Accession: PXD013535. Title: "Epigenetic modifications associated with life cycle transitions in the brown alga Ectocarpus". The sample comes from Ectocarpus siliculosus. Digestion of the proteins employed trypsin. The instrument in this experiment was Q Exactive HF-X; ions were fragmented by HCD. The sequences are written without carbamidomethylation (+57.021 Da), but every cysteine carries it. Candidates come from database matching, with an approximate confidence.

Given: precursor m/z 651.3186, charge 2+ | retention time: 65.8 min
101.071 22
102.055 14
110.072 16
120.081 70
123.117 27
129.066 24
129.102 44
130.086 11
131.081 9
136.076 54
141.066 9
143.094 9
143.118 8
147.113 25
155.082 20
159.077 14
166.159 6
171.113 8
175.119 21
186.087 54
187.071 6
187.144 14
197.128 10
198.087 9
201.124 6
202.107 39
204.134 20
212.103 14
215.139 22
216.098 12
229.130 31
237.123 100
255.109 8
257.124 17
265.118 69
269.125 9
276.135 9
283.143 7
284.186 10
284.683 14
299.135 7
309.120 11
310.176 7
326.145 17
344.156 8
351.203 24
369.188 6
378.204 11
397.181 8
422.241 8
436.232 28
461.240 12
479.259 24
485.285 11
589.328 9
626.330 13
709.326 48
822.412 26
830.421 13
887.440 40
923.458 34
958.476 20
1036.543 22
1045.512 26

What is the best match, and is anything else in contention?
GAGASAGGFFGAFGK (secure)

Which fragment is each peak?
{"y1": 147.113, "y2": 204.134, "y3": 351.203, "y4": 422.241, "y5": 479.259, "y6": 626.330, "y8": 830.421, "y9": 887.440, "y10": 958.476, "y11": 1045.512, "b2": 129.066, "b3": 186.087, "b4": 257.124, "b5": 344.156, "y1-H2O": 129.102, "y1-NH3": 130.086, "b5-H2O": 326.145, "b6-H2O": 397.181, "a2": 101.071, "a4": 229.130, "int. GAS-H2O": 198.087, "int. GAS": 216.098, "int. FGA": 276.135, "Imm-F": 120.081}

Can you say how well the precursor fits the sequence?
m/z calculated: 651.3173. Resulting error: +2.0 ppm.

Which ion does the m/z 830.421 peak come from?
The annotation at m/z 830.421 is y8, which stands for the last 8 residues (GFFGAFGK), charge 1+.